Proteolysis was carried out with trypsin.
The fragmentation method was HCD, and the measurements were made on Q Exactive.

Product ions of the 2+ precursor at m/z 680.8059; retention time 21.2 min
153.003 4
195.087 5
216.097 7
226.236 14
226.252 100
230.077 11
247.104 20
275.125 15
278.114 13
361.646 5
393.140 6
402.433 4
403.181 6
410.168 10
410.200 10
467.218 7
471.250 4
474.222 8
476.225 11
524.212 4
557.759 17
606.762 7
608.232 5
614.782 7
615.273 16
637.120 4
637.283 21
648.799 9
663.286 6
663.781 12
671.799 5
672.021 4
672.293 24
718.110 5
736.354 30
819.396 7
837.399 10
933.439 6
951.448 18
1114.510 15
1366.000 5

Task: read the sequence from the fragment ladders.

The precursor sits at m/z 680.8059 with charge 2+, so the neutral mass is 1359.597 Da.

y ladder (C-terminus first), start = water + proton (19.018):
y2 247.104: +228.086 = a mass that would fit M + P, or N + N
y3 410.168: +163.064 = Y
y4 524.212: +114.044 = N
Remainder from the last y ion to MH+: 836.39 = a gap that this step does not resolve

Take a proton (1.007) as the start and read the b series from the N-terminus:
b2 275.125: +274.118 = a gap consistent with H + H
b3 403.181: +128.056 = Q
b4 474.222: +71.041 = A
b5 637.283: +163.061 = Y
b6 736.354: +99.071 = V
b7 837.399: +101.045 = T
b8 951.448: +114.049 = N
b9 1114.510: +163.062 = Y
Spacing between the final b ion and MH+ minus water: 228.08 = a mass that would fit M + P, or N + N

Result: [274.118 Da]QAYVTNY[228.086 Da], incomplete where a mass is shown.

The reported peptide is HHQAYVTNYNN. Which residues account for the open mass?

274.118 = HH (calculated 274.118)
228.086 = NN (calculated 228.086)
The whole peptide comes to 1359.596 Da, against 1359.597 measured.

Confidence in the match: very high, 99%
Peak annotations:
internal TN	216.097
y2-NH3	230.077
y2	247.104
b2	275.125
internal NY	278.114
y3-NH3	393.140
b3	403.181
y3	410.168
b7-H2O^2+	410.200
b8-H2O^2+	467.218
b4	474.222
b8^2+	476.225
y4	524.212
b9^2+	557.759
y5-NH3	608.232
b10^2+	614.782
b5	637.283
precursor-H2O^2+	671.799
precursor-NH3^2+	672.293
b6	736.354
b7-H2O	819.396
b7	837.399
b8-H2O	933.439
b8	951.448
b9	1114.510